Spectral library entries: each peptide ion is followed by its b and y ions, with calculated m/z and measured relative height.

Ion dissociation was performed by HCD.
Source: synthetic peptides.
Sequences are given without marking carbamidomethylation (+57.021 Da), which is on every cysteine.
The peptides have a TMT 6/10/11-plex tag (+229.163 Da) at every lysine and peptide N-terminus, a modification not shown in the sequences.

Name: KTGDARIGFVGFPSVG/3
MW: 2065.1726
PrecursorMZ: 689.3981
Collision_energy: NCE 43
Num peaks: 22
175.108 46 y2
262.140 19 y3
294.218 12 b1++
344.742 5 b2++
359.193 40 y4
373.252 3 b3++
430.766 92 b4++
466.284 9 b5++
544.335 23 b6++
587.428 25 b1
600.877 2 b7++
629.388 13 b8++
688.476 3 b2
702.922 37 b9++
752.456 22 b10++
780.967 100 b11++
854.501 23 b12++
860.524 98 b4
903.027 5 b13++
931.561 5 b5
946.543 3 b14++
1206.663 5 y12

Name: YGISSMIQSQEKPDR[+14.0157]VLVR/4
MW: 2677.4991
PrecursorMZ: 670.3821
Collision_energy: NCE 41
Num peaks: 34
175.119 74 y1
274.187 6 y2
328.732 39 y5++
387.271 8 y3
393.234 21 b1
409.270 16 y8+++
434.772 7 y7++
450.255 46 b2
486.340 12 y4
523.981 6 y11+++
563.339 41 b3
566.667 10 y12+++
604.362 6 y13+++
613.401 12 y8++
650.371 39 b4
656.457 13 y5
677.052 3 y15+++
677.922 5 y9++
706.063 3 y16+++
737.403 100 b5
741.951 6 y10++
762.765 2 y18+++
785.467 24 y11++
835.470 8 b18+++
849.497 18 y12++
868.444 52 b6
906.039 9 y13++
971.559 3 y14++
981.528 14 b7
1012.032 4 b14++
1015.075 4 y15++
1058.591 10 y16++
1109.586 3 b8
1143.644 3 y18++

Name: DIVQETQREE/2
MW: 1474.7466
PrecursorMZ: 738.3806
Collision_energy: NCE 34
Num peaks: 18
148.060 3 y1
277.103 3 y2
345.197 100 b1
433.204 8 y3
458.281 45 b2
557.350 42 b3
561.263 5 y4
600.333 24 b8++
662.310 22 y5
664.854 14 b9++
685.408 25 b4
791.353 6 y6
814.451 22 b5
915.498 7 b6
919.412 9 y7
1018.480 13 y8
1043.557 4 b7
1131.564 18 y9

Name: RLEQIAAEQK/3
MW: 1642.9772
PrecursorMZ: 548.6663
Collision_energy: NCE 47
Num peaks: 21
193.639 23 b1++
250.181 3 b2++
314.703 91 b3++
376.276 100 y1
378.732 100 b4++
386.271 23 b1
435.274 42 b5++
470.793 37 b6++
499.355 3 b2
504.334 50 y2
506.311 13 b7++
570.832 4 b8++
628.398 55 b3
633.377 31 y3
704.414 32 y4
756.457 49 b4
775.451 25 y5
869.541 10 b5
940.578 12 b6
1011.615 6 b7
1140.657 5 b8

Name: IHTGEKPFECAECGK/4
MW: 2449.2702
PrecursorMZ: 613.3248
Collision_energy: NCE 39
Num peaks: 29
217.152 2 y2++
240.660 8 b2++
291.184 8 b3++
297.168 11 y3++
319.695 7 b4++
343.254 27 b1
375.566 36 b6+++
376.276 22 y1
384.216 14 b5++
407.917 13 b7+++
433.297 97 y2
456.940 10 b8+++
480.313 24 b2
499.954 20 b9+++
553.297 10 b10+++
562.845 100 b6++
581.361 4 b3
593.328 77 y3
611.371 3 b7++
638.382 3 b4
684.906 10 b8++
722.370 25 y4
749.427 23 b9++
767.425 8 b5
793.408 10 y5
829.442 8 b10++
864.961 4 b11++
929.482 3 b12++
953.438 3 y6

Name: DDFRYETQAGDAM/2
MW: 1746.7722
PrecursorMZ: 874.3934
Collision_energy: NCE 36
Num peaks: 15
150.058 8 y1
221.095 8 y2
345.197 12 b1
460.224 37 b2
528.253 8 b6++
578.777 4 b7++
607.292 5 b3
642.807 15 b8++
678.325 5 b9++
706.836 10 b10++
763.394 2 b4
764.349 100 b11++
799.868 7 b12++
1055.500 3 b6
1288.563 10 y11

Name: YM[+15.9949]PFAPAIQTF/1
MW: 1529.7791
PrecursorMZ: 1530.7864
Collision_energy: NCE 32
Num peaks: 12
166.086 7 y1
267.134 7 y2
393.234 95 b1
395.193 9 y3
540.269 93 b2
676.366 55 y6
747.404 16 y7
784.390 82 b4
855.427 100 b5
991.525 7 y9
1023.517 16 b7
1136.601 11 b8

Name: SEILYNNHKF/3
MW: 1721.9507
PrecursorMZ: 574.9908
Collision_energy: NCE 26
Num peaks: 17
330.705 41 y3++
387.727 32 y4++
444.748 22 y5++
446.245 11 b2
523.344 100 y2
526.280 32 y6++
559.329 46 b3
600.814 32 b8++
639.364 8 y8++
660.403 46 y3
672.413 97 b4
774.446 24 y4
835.476 46 b5
888.489 27 y5
949.519 46 b6
1051.552 11 y6
1063.562 65 b7

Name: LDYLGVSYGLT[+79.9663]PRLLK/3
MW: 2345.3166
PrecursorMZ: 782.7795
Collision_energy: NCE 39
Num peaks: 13
343.254 15 b1
376.276 24 y1
428.303 100 y5++
458.281 30 b2
489.360 8 y2
602.444 11 y3
621.345 12 b3
734.429 13 b4
791.450 14 b5
855.598 6 y5
890.518 10 b6
977.551 7 b7
1197.635 5 b9

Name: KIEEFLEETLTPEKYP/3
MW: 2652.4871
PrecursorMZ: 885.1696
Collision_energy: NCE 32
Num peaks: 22
116.071 2 y1
415.281 4 b3++
431.747 12 y5++
479.802 12 b4++
482.271 4 y6++
553.337 22 b5++
609.879 22 b6++
636.392 10 y3
674.400 39 b7++
738.921 57 b8++
765.434 8 y4
789.445 80 b9++
845.987 20 b10++
862.487 100 y5
896.511 31 b11++
963.535 35 y6
1076.619 10 y7
1177.667 8 y8
1218.750 6 b6
1306.709 8 y9
1435.752 6 y10
1476.835 6 b8

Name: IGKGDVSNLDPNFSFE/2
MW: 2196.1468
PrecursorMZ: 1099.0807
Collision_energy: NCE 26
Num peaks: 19
295.129 3 y2
343.254 4 b1
529.229 2 y4
615.366 3 b8++
671.908 7 b9++
729.422 100 b10++
740.325 42 y6
757.534 2 b3
777.948 3 b11++
834.970 20 b12++
855.352 4 y7
908.504 25 b13++
929.582 10 b5
952.020 21 b14++
1025.554 7 b15++
1028.651 4 b6
1229.725 5 b8
1342.809 7 b9
1457.836 36 b10

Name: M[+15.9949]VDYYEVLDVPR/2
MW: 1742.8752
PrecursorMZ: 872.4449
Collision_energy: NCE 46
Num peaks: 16
175.119 66 y1
272.172 57 y2
371.240 100 y3
377.206 8 b1
486.267 6 y4
591.301 11 b3
599.351 5 y5
698.420 16 y6
754.364 9 b4
827.462 4 y7
917.428 4 b5
990.525 5 y8
1046.470 6 b6
1153.589 23 y9
1268.616 6 y10
1367.684 4 y11

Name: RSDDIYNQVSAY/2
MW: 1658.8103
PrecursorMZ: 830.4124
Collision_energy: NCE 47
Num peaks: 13
182.081 24 y1
253.118 4 y2
386.271 10 b1
473.303 4 b2
490.256 10 b6++
547.277 18 b7++
588.330 31 b3
611.307 3 b8++
703.357 100 b4
704.357 24 b10++
816.441 17 b5
979.505 8 b6
1093.548 17 b7

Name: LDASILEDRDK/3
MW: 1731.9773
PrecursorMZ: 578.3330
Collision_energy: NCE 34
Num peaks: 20
324.206 90 y3++
343.254 41 b1
376.276 31 y1
381.719 100 y4++
458.281 38 b2
491.303 23 y2
502.782 3 y6++
529.318 8 b3
559.324 5 y7++
602.840 5 y8++
616.350 31 b4
621.848 10 b9++
638.359 54 y9++
647.404 3 y3
679.362 21 b10++
695.872 23 y10++
729.434 36 b5
842.518 13 b6
971.561 18 b7
1086.588 13 b8